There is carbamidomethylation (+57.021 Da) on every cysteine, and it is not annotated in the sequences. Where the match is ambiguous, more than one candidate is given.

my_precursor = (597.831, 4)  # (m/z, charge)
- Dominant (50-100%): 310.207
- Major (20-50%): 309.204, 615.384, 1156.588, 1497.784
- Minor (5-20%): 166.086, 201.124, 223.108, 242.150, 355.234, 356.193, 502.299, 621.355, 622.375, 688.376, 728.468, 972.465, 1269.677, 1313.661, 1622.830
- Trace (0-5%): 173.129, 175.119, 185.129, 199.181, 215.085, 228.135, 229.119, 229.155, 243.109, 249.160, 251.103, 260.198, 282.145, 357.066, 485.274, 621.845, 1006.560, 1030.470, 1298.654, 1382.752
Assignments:
y2 260.198
y4 502.299
y5 615.384
y6 728.468
y8 1006.560
b2 185.129
b3 242.150
b4 355.234
b12 1156.588
b13 1269.677
b14 1382.752
b15 1497.784
y4-NH3 485.274
LNQ internal 356.193
First choice: ALGLIHANHGGDIIDYLLNQLK
ID confidence: 99%
Other contenders: -
Share of listed intensity explained: 41%
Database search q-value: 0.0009
Peptide ends: one end was not made by the enzyme

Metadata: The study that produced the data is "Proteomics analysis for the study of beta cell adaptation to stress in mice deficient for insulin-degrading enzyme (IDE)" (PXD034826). Derived from Mus musculus. Sample details: strain: NOD; material: pancreatic islets. The proteins had been digested by trypsin. The instrument used was timsTOF. Charge deconvolution was applied to those fragments whose charge was readable.